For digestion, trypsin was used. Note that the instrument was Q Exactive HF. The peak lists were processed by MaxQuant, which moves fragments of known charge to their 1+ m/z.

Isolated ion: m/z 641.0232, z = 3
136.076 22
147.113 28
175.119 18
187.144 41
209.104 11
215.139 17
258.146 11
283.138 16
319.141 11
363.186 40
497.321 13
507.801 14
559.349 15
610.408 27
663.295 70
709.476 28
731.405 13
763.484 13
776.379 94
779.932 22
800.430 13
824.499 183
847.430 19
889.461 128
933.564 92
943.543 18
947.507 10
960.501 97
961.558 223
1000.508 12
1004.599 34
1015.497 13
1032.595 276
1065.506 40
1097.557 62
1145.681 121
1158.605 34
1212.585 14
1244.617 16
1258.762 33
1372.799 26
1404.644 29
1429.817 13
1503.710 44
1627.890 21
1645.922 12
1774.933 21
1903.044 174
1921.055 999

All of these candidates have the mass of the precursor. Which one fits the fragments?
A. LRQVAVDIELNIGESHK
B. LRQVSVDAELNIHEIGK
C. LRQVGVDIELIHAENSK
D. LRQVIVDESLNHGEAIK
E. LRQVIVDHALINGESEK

E: LRQVIVDHALINGESEK. Ion matches (b and y): 3 for A, 3 for B, 3 for C, 9 for D and 20 for E.

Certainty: 0.99
Fragment ions:
1921.055  precursor+
1032.595  b9+
961.558  b8+
824.499  b7+
889.461  y8+
1145.681  b10+
960.501  y9+
776.379  y7+
933.564  a8+
663.295  y6+
1097.557  y10+
363.186  y3+
1004.599  a9+
1258.762  b11+
709.476  b6+
147.113  y1+
610.408  b5+
1372.799  b12+
779.932  b14++
1627.890  b15-H2O+
1774.933  b16+
943.543  b8-H2O+
507.801  b9-H2O++
1212.585  y11+
1429.817  b13+
497.321  b4+
209.104  int HA
258.146  y2-H2O+